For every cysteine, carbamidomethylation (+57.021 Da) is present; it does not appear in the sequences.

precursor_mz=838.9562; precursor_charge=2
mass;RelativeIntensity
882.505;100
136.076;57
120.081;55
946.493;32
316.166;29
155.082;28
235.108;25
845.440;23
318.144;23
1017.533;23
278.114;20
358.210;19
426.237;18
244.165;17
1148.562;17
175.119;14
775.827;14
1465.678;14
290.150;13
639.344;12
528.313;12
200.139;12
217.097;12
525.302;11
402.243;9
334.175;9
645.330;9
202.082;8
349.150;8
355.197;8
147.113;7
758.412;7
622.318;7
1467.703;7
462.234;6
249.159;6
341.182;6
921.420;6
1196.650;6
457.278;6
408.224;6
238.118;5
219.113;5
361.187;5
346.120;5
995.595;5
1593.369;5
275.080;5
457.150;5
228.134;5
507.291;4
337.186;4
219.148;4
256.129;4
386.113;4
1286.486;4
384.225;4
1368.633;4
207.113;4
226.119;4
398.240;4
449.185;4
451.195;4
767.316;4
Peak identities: {"120.081": "Imm-F", "147.113": "y1", "207.113": "a2", "217.097": "b2-18", "235.108": "b2", "238.118": "int PGT-18", "244.165": "y2", "256.129": "int PGT", "316.166": "b3-18", "334.175": "b3", "341.182": "y3-17", "349.150": "int FSN", "355.197": "int PGTV", "358.210": "y3", "384.225": "y8-18^2", "426.237": "int PGTVA", "457.278": "y4", "462.234": "int FSNI", "525.302": "int PGTVAV", "528.313": "y5", "882.505": "y9", "995.595": "y10", "1196.650": "y12"}
Candidate: FSVFSNIPGTVAVNPK, 99%
PTMs: none
Chemical formula: C78H121N19O22
Share of listed intensity explained: 46%
Precursor neutral mass: 1675.898 Da
Residues the ladder does not order: F1-S2, S5-N6, P8-V11

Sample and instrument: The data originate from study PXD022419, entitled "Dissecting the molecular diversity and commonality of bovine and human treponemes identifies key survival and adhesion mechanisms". Recorded for this sample: organism: Treponema pedis; material: cell pellet. The digestion used trypsin. Spectra from Q Exactive.